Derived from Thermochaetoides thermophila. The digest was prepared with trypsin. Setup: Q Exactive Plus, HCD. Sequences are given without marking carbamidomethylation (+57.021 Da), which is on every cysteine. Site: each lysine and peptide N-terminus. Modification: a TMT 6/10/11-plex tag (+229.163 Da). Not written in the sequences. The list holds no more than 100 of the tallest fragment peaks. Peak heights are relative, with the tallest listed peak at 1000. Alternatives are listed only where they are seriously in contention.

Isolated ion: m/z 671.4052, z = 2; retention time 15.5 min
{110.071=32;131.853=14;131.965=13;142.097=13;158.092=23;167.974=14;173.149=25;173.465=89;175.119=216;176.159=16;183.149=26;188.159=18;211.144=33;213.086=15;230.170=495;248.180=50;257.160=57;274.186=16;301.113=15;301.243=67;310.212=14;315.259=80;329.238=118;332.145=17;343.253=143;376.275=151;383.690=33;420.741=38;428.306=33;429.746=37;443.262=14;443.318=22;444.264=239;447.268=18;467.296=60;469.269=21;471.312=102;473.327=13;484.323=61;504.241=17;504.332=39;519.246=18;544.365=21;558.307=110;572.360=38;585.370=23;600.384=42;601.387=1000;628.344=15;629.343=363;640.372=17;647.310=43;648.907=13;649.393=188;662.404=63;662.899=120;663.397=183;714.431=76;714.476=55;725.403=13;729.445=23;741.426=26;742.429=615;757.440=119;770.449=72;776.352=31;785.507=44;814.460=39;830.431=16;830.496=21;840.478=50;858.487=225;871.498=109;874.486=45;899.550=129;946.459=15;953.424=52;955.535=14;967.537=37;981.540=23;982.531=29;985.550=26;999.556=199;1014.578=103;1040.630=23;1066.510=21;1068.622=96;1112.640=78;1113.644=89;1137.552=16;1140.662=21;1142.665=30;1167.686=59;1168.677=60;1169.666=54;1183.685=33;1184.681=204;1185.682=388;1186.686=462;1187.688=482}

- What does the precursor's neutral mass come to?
  The m/z less the proton mass (1.00728), all multiplied by 2, is 1340.796 Da.

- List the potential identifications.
  1) LQTGQTPIVR (confidence 0.99)

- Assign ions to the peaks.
  158.09 = y1-NH3+; 175.12 = y1+; 230.17 = whole tag; 257.16 = y2-NH3+; 274.19 = y2+; 310.21 = int. PIV; 315.26 = a1+; 343.25 = b1+; 443.32 = a2+; 467.30 = y4-NH3+; 471.31 = b2+; 484.32 = y4+; 544.37 = a3+; 572.36 = b3+; 585.37 = y5+; 662.40 = prec-H2O++; 729.45 = a5+; 757.44 = b5+; 770.45 = y7+; 830.50 = a6+; 840.48 = b6-H2O+; 858.49 = b6+; 871.50 = y8+; 955.54 = b7+; 981.54 = y9-H2O+; 982.53 = y9-NH3+; 999.56 = y9+; 1040.63 = a8+; 1068.62 = b8+; 1167.69 = b9+

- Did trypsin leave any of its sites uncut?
  Zero.

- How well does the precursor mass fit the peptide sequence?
  That is an error of -1.5 ppm, since the calculated m/z is 671.4062.

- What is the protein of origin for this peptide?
  DNA-directed RNA polymerase subunit beta (CTHT_0054520, G0SBR6, Chaetomium thermophilum), residues 744 to 753.